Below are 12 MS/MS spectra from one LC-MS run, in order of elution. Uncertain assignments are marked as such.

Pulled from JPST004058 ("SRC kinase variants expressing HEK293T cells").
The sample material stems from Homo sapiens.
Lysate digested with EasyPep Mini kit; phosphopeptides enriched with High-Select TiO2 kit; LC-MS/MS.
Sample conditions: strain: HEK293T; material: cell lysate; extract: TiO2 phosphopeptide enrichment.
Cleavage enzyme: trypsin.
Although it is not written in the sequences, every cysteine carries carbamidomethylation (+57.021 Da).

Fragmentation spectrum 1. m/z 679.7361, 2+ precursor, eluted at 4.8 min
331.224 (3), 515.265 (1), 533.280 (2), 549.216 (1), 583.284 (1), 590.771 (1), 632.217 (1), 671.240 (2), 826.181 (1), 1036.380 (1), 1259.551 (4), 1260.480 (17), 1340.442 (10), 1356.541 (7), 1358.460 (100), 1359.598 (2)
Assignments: 331.224 [y2]; 533.280 [y4]; 826.181 [b5]; 515.265 [y4-H2O]; 1036.380 [y7-H2O]; 1358.460 [precursor]
Possible peptides: {"S[Phospho]HY[Phospho]YDSDRR": "low, 40%", "S[Phospho]HYY[Phospho]DSDRR": "very low, 30%", "SHY[Phospho]Y[Phospho]DSDRR": "very low, 20%"}
The fragments leave the site open.

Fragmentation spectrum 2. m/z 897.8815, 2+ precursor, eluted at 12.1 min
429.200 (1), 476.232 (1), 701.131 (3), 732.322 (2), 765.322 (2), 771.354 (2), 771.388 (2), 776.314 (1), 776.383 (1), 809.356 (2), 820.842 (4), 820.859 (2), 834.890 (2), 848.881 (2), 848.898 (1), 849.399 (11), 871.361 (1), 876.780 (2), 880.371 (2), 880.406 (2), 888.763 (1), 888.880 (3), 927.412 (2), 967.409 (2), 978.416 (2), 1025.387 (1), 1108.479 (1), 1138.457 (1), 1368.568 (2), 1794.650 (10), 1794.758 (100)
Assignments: 1138.457 [y11]; 820.842 [y15^2]; 429.200 [b4]; 771.354 [b7]; 1025.387 [b9]; 927.412 [b9-H3PO4]; 848.898 [precursor-H3PO4^2]; 888.880 [precursor-H2O^2]; 1794.758 [precursor]
Possible peptides: {"GPHHLDNSS[Phospho]PGPGSEAR": "medium, 70%", "GPHHLDNS[Phospho]SPGPGSEAR": "very low, 15%"}
The fragments leave the site open.

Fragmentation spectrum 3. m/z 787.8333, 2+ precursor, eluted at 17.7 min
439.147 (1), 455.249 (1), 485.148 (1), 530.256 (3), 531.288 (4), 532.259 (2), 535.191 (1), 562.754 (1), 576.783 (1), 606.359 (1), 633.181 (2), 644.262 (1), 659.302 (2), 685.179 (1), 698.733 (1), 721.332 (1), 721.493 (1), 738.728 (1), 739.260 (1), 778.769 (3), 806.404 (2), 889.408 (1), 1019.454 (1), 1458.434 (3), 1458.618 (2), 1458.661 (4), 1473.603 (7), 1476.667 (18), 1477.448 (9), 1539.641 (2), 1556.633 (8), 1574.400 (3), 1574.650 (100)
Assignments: 531.288 [y5]; 806.404 [y8]; 1574.650 [precursor]
Possible peptides: {"HS[Phospho]SETFSSTPSATR": "very low, 20%", "HSSET[Phospho]FSSTPSATR": "very low, 15%", "HSS[Phospho]ETFSSTPSATR": "very low, 15%"}
The fragments leave the site open.

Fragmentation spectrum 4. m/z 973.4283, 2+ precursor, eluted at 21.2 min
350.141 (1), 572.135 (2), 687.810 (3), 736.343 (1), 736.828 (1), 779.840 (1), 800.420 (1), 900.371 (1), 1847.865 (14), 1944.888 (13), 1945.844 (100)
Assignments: 800.420 [y8]; 900.371 [b17^2]; 1945.844 [precursor]
Possible peptides: {"VAY[Phospho]EGSDSEKGEGAEPLK": "very low, 30%", "VAYEGSDS[Phospho]EKGEGAEPLK": "very low, 15%", "VAYEGS[Phospho]DSEKGEGAEPLK": "very low, 15%"}
The fragments leave the site open.

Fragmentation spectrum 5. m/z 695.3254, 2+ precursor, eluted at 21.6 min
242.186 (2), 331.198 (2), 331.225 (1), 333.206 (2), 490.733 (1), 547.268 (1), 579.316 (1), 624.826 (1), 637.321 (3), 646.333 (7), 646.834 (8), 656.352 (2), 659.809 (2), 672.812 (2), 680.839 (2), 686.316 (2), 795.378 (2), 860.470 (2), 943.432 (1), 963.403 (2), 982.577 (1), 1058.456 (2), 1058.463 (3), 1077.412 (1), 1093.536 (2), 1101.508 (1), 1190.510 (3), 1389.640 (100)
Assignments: 579.316 [y5]; 795.378 [y7]; 1077.412 [y9]; 1190.510 [y10]; 659.809 [y11^2]; 646.333 [precursor-H3PO4^2]; 686.316 [precursor-H2O^2]; 646.834 [precursor-H3PO4^2+i]
Possible peptides: {"AKLDS[Phospho]SETTMVK": "medium, 75%", "AKLDSS[Phospho]ETTMVK": "very low, 10%"}
The fragments leave the site open.

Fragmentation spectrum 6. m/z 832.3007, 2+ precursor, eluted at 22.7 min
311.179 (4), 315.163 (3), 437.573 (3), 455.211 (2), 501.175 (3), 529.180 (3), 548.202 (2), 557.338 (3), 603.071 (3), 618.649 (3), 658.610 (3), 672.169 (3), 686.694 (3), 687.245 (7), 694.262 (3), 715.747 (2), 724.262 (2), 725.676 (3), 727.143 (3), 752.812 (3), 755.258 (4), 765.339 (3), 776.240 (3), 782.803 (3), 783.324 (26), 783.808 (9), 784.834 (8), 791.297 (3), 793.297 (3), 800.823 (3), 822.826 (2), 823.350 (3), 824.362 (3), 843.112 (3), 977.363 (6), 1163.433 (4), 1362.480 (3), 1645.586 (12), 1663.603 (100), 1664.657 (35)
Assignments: 548.202 [y4]; 791.297 [y7]; 977.363 [y9]; 1163.433 [y11]; 501.175 [b4]; 687.245 [b6]; 1362.480 [b13-H3PO4]; 783.324 [precursor-H3PO4^2]; 1663.603 [precursor]
Possible peptides: {"FS[Phospho]VSGEGEGDATY[Phospho]GK": "very low, 35%", "FSVS[Phospho]GEGEGDATY[Phospho]GK": "very low, 25%", "FS[Phospho]VSGEGEGDAT[Phospho]YGK": "very low, 20%", "FSVS[Phospho]GEGEGDAT[Phospho]YGK": "very low, 5%"}
The fragments leave the site open.

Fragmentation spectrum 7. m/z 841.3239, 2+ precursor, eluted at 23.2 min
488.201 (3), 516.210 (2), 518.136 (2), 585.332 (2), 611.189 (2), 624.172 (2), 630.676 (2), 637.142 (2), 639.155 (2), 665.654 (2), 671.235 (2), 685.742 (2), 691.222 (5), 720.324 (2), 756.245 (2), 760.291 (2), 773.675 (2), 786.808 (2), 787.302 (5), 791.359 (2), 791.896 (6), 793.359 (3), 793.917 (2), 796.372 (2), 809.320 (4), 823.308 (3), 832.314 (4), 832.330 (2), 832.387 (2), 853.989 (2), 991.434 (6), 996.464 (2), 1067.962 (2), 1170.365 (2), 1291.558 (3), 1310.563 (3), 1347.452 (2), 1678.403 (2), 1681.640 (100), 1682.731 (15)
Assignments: 585.332 [y5]; 991.434 [y7]; 1291.558 [y10]; 691.222 [b5]; 1347.452 [b9]; 1170.365 [b8-CH4SO]; 809.320 [precursor-CH4SO^2]; 832.314 [precursor-H2O^2]; 1681.640 [precursor]
Possible peptides: {"M[Oxidation]Y[Phospho]SNVY[Phospho]YHITSK": "low, 45%", "M[Oxidation]Y[Phospho]SNVYY[Phospho]HITSK": "low, 40%"}
The fragments leave the site open.

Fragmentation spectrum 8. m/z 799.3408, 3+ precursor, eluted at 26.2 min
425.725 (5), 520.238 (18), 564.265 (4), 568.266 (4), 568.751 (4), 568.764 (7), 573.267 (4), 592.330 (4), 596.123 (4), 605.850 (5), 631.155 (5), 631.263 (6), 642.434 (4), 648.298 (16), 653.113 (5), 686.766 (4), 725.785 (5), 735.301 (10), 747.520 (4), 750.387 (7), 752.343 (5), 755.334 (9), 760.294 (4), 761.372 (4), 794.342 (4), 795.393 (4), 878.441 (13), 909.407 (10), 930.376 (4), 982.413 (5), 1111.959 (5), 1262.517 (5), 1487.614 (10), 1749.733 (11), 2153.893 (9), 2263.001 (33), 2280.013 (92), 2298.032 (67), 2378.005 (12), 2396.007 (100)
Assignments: 520.238 [y4]; 648.298 [y5]; 909.407 [y7]; 2153.893 [y17]; 750.387 [b6]; 878.441 [b7]; 631.263 [b10^2]; 1487.614 [b12]; 982.413 [b16^2]; 735.301 [b12-H2O^2]; 752.343 [b13-H3PO4^2]; 930.376 [b15-NH3^2]; 2396.007 [precursor]
Possible peptides: {"ELEQHIQTS[Phospho]DPENFQSEER": "medium, 65%", "ELEQHIQT[Phospho]SDPENFQSEER": "very low, 35%"}
The fragments leave the site open.

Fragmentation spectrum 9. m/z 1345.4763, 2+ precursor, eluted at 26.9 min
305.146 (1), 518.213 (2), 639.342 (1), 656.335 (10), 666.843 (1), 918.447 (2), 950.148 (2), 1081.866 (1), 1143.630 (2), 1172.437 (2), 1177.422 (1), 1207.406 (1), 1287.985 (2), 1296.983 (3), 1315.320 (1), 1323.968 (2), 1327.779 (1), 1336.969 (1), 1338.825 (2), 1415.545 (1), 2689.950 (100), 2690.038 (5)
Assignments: 656.335 [y6]; 918.447 [y8]; 1415.545 [y13]; 1336.969 [precursor-NH3^2]; 2689.950 [precursor]
Possible peptides: {"NY[Phospho]AGEEEEEGSGSS[Phospho]EGFDPPATDR": "very low, 20%", "NYAGEEEEEGS[Phospho]GSS[Phospho]EGFDPPATDR": "very low, 15%", "NY[Phospho]AGEEEEEGSGS[Phospho]SEGFDPPATDR": "very low, 15%", "NYAGEEEEEGS[Phospho]GS[Phospho]SEGFDPPATDR": "very low, 10%"}
The fragments leave the site open.

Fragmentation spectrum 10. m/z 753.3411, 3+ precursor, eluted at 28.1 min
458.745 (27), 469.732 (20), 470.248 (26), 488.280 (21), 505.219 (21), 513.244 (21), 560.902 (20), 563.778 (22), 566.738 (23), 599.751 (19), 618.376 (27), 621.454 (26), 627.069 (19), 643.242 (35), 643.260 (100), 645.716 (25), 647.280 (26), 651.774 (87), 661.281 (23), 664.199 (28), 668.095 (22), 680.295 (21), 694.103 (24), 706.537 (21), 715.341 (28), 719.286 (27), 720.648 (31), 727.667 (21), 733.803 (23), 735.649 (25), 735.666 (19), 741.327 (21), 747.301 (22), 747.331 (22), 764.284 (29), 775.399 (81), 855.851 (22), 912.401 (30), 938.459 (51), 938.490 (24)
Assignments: 488.280 [y4]; 775.399 [y7]; 938.459 [y8]; 469.732 [y8^2]; 513.244 [y9^2]; 563.778 [y10^2]; 566.738 [b10^2]; 855.851 [y15-H2O^2]; 912.401 [y16-H2O^2]; 651.774 [b12-H2O^2]; 733.803 [b13-NH3^2]; 747.331 [precursor-H2O^3]
Possible peptides: {"DTTVISHS[Phospho]PNTSYDTALEAR": "very low, 35%", "DTTVIS[Phospho]HSPNTSYDTALEAR": "very low, 20%", "DTT[Phospho]VISHSPNTSYDTALEAR": "very low, 20%", "DT[Phospho]TVISHSPNTSYDTALEAR": "very low, 10%"}
The fragments leave the site open.

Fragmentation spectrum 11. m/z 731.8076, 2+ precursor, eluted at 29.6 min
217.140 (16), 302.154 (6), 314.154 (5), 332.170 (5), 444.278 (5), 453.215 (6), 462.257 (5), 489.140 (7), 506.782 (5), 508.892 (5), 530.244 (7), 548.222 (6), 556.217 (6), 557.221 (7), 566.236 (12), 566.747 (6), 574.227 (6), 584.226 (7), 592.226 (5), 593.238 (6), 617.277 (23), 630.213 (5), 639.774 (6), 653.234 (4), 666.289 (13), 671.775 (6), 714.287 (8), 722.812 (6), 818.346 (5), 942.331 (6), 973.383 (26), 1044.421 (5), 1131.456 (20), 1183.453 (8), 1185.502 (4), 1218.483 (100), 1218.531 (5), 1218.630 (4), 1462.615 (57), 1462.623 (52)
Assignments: 530.244 [y4]; 617.277 [y5]; 973.383 [y7]; 1044.421 [y8]; 1131.456 [y9]; 566.236 [y9^2]; 1218.483 [y10]; 666.289 [y11^2]; 332.170 [b3]; 593.238 [b10^2]; 557.221 [y9-H2O^2]; 314.154 [b3-H2O]; 584.226 [b10-H2O^2]; 217.140 [a2]; 722.812 [precursor-H2O^2]; 1462.615 [precursor]; 489.140 [SSAY[Phospho] internal]
Possible peptides: {"MLSSAY[Phospho]ISDHMK": "high, 99%"}
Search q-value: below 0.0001

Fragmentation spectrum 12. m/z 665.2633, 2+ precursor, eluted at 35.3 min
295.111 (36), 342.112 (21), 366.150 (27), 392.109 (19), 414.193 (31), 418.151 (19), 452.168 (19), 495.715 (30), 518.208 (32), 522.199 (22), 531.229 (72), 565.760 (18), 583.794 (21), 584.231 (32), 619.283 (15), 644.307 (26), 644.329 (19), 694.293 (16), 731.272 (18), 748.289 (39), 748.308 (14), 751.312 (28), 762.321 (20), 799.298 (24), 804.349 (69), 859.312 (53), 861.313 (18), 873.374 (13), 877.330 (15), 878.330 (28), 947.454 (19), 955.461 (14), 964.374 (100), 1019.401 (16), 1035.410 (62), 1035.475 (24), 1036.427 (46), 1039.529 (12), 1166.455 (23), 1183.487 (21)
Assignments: 418.151 [y2]; 531.229 [y3]; 644.307 [y4]; 804.349 [y5]; 964.374 [y6]; 1035.410 [y7]; 518.208 [y7^2]; 1166.455 [y8]; 295.111 [b2]; 366.150 [b3]; 799.298 [b6]
Possible peptides: {"YMACCLLY[Phospho]R": "high, 99%"}
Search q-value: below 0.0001